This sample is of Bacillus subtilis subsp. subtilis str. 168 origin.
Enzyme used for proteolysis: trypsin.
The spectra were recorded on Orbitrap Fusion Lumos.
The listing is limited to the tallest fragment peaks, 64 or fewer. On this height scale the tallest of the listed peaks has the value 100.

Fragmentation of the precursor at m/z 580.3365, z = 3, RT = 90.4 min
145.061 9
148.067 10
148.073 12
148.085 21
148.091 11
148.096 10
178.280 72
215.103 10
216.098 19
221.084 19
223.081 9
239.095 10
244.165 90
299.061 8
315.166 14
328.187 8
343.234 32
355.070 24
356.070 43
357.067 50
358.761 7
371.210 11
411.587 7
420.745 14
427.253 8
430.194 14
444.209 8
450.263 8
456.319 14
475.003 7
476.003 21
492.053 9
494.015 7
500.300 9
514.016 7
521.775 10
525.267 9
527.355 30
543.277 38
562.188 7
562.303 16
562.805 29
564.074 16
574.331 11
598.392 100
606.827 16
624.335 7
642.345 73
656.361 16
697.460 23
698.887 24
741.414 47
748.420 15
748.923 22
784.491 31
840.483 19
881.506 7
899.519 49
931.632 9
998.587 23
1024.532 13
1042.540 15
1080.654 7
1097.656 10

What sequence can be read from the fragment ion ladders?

The precursor ion (m/z 580.3365, charge 3+) has a neutral mass of 1737.988 Da.

Reading from the C-terminal end, the y series starts at water plus a proton (19.018):
y2 244.165: +225.147 = possibly K + P
y3 343.234: +99.069 = V
y4 456.319: +113.085 = L/I
y5 527.355: +71.036 = A
y6 598.392: +71.037 = A
y7 697.460: +99.068 = V
y8 784.491: +87.031 = S
y9 899.519: +115.028 = D
y10 998.587: +99.068 = V
y11 1097.656: +99.069 = V
Last y ion to whole peptide (MH+): 641.34 = residues left unassigned

b ions in order from the N-terminus, measured from a proton (1.007):
b2 145.061: +144.054 = possibly G + S
b3 216.098: +71.037 = A
b4 315.166: +99.068 = V
b5 430.194: +115.028 = D
b6 543.277: +113.083 = L/I
b7 642.345: +99.068 = V
b8 741.414: +99.069 = V
b9 840.483: +99.069 = V
b11 1042.540: +202.057 = possibly D + S

What the steps support is [144.054]AVDLVVVDSVAALV[225.147]; they leave the rest open. L stands for leucine or isoleucine, which have the same mass.

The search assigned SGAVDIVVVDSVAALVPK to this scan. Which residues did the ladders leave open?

144.054: SG, 144.053 by calculation
225.147: PK, 225.148 by calculation
Calculated mass 1737.988 Da; observed 1737.988 Da.

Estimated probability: 0.99
Identified fragments: y2 (244.165) | y3 (343.234) | y4 (456.319) | y5 (527.355) | y6 (598.392) | y7 (697.460) | y8 (784.491) | y9 (899.519) | y9++ (450.263) | y10 (998.587) | y11 (1097.656) | b2 (145.061) | b3 (216.098) | b4 (315.166) | b5 (430.194) | b6 (543.277) | b7 (642.345) | b8 (741.414) | b9 (840.483) | b11 (1042.540) | y9-H2O (881.506) | b6-H2O (525.267) | b7-H2O (624.335) | b11-H2O (1024.532) | p-H2O+++ (574.331) | internal VD (215.103) | internal VDI (328.187) | internal VDIV (427.253)